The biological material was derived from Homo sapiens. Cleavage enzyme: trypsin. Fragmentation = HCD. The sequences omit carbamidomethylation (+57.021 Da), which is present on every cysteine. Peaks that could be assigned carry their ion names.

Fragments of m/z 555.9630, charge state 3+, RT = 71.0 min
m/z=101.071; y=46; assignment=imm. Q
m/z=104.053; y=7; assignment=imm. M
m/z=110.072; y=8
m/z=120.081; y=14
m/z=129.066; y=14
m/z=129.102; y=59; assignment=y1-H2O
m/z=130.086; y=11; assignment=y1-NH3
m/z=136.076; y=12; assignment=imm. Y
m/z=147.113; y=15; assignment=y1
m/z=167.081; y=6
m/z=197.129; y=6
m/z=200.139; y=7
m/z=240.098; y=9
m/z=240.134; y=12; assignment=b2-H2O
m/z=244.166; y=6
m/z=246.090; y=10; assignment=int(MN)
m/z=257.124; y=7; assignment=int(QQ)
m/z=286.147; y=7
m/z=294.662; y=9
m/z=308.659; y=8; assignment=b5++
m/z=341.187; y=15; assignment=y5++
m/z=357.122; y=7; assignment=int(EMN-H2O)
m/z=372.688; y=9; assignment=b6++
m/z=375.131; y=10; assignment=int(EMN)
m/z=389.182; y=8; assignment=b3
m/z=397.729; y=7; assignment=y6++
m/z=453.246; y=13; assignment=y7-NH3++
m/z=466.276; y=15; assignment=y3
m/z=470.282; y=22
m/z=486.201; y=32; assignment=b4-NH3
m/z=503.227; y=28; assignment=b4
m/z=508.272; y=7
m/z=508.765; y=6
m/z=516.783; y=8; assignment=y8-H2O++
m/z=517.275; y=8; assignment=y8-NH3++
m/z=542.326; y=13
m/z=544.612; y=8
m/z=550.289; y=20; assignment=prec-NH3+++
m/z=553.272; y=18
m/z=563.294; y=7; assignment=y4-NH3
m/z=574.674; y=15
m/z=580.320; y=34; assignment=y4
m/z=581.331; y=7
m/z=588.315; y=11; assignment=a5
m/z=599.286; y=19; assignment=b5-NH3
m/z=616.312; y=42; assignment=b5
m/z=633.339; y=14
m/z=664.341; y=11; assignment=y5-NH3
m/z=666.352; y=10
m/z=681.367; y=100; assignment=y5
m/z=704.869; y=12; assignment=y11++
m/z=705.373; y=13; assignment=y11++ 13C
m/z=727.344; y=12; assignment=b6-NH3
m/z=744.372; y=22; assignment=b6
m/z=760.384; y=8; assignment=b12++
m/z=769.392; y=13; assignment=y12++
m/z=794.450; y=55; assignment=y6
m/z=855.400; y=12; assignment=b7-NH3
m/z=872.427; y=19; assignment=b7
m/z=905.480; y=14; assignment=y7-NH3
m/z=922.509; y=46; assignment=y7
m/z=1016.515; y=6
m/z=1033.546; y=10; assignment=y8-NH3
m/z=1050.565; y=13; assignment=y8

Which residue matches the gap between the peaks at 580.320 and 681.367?
The match is threonine (T): gap 101.047, residue mass 101.048.

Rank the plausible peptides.
1. KEMNIQQLTNYRK (0.99)

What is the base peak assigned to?
At m/z 681.367 the ion is y5, which denotes the last 5 residues (TNYRK), charge 1+.